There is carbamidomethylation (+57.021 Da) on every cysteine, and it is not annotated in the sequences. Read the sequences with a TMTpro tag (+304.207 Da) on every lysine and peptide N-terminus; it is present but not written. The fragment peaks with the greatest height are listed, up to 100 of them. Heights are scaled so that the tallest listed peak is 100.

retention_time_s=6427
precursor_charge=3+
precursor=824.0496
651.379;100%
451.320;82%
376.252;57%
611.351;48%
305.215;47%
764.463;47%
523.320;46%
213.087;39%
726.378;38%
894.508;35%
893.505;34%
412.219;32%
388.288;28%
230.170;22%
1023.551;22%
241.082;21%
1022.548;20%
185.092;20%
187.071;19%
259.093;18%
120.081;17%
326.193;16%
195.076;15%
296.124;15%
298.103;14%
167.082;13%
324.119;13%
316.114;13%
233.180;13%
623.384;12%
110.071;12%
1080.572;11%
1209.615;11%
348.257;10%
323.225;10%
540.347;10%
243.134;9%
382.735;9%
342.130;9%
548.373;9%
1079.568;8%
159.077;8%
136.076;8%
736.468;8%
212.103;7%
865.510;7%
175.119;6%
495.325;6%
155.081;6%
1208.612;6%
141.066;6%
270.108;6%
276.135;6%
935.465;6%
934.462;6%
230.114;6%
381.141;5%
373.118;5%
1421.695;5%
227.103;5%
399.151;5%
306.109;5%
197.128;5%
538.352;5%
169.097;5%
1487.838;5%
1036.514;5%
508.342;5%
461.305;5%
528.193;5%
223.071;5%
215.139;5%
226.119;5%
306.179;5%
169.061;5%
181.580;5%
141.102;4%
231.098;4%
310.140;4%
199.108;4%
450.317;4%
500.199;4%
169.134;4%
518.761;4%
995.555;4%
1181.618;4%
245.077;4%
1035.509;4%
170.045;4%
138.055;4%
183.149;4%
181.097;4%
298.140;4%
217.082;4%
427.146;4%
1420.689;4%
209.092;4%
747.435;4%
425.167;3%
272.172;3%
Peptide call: AFQLEEGEET[+79.9663]EPDCK (0.99)
PTMs: phosphorylation on T10 | Elemental formula: C90[13C]14H163N20[15N]4O40PS | Precursor error: +0.1 ppm | Protein match: Coilin (COIL, P38432) | Protein's organism: Homo sapiens | Residues the ladder does not order: E9-E11
Matched peaks:
- b3, 651.379
- y1, 451.320
- b1, 376.252
- y2, 611.351
- intact tag, 305.215
- b4, 764.463
- b2, 523.320
- PD internal, 213.087
- y3, 726.378
- b5 13C, 894.508
- b5, 893.505
- y4²⁺, 412.219
- b6 13C, 1023.551
- EE-H2O internal, 241.082
- b6, 1022.548
- PD-CO internal, 185.092
- EG internal, 187.071
- EE internal, 259.093
- imm. F, 120.081
- EEG-H2O internal, 298.103
- EPD-H2O internal, 324.119
- EEG internal, 316.114
- a3, 623.384
- b7 13C, 1080.572
- a1, 348.257
- LE internal, 243.134
- EPD internal, 342.130
- b7, 1079.568
- EG-CO internal, 159.077
- a4, 736.468
- a5, 865.510
- a2, 495.325
- b8, 1208.612
- FQ internal, 276.135
- y5-H2O 13C, 935.465
- y5-H2O, 934.462
- PDC internal, 373.118
- b10-H3PO4 13C, 1421.695
- EP internal, 227.103
- y6-H3PO4 13C, 1036.514
- LE-CO internal, 215.139
- y2²⁺, 306.179
- EG-H2O internal, 169.061
- EE-CO internal, 231.098
- EP-CO internal, 199.108
- y6-H3PO4, 1035.509
- b10-H3PO4, 1420.689
- EP-H2O internal, 209.092
- b4-NH3, 747.435

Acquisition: This one is from Homo sapiens. Experimental condition: material: cortical organoids. Digestion of the proteins employed trypsin. The instrument in this experiment was Orbitrap Fusion Lumos; ions were fragmented by HCD.